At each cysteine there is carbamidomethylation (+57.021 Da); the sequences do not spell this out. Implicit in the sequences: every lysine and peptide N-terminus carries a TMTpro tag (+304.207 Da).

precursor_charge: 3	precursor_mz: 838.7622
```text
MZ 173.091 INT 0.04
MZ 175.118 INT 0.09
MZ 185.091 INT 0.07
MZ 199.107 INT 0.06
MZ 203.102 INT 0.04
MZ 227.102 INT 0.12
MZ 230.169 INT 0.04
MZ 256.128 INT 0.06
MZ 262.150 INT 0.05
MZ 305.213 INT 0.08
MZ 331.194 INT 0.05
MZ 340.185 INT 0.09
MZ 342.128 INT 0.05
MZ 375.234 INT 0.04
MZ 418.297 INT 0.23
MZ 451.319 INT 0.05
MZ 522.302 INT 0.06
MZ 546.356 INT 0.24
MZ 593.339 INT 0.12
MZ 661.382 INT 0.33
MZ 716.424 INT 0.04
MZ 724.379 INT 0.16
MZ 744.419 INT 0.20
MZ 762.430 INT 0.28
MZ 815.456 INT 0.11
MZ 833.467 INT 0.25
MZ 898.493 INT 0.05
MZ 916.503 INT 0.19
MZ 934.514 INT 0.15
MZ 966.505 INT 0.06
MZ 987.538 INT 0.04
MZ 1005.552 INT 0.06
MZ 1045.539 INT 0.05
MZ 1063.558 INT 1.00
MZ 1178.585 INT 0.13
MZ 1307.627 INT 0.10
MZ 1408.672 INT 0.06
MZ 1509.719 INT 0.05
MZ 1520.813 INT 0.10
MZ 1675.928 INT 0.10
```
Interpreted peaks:
175.12	y1
262.15	y2
375.23	y3
522.30	y4
593.34	y5
724.38	y6
966.51	y8
1063.56	y9
1178.59	y10
1307.63	y11
1408.67	y12
1509.72	y13
418.30	b1
546.36	b2
661.38	b3
762.43	b4
833.47	b5
934.51	b6
1005.55	b7
1045.54	y9-H2O
744.42	b4-H2O
815.46	b5-H2O
916.50	b6-H2O
987.54	b7-H2O
173.09	TA internal
185.09	TT-H2O internal
199.11	PE-CO internal
203.10	TT internal
227.10	PE internal
340.19	PEL internal
342.13	EDP internal
305.21	cleaved tag
Rank 1: LQDTATATTEDPELMAFLSR
Estimated confidence: 99%
Mods: only the fixed ones
Monoisotopic mass: 2513.2644 Da
Precursor mass error: +0.1 ppm
Bond coverage: 18 of 19
Organism: Mus musculus
Observed mass: 2513.265 Da
Order not fixed by the main ion series: E13-L14

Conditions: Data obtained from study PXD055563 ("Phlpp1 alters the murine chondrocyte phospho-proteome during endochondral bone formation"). Species of origin: Mus musculus. Experimental condition: material: chondrocytes; extract: total protein (unenriched); fraction: 09. Proteolytic enzyme: trypsin. The instrument used was Orbitrap Fusion Lumos.